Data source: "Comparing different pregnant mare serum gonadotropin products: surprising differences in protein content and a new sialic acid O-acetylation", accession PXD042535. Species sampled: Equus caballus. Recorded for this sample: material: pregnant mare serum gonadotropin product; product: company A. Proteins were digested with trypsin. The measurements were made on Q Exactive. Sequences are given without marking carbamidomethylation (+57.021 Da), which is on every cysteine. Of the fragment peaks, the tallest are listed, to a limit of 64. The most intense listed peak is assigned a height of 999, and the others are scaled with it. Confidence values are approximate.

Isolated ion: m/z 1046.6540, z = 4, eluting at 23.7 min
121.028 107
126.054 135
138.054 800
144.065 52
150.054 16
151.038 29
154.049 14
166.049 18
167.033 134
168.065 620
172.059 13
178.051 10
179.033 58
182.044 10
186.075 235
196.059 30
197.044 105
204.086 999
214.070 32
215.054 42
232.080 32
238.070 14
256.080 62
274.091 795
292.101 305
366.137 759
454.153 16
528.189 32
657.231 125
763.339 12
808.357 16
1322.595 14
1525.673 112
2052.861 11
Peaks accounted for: -
Candidate sequences: no peptide assigned
Precursor neutral mass: 4182.587 Da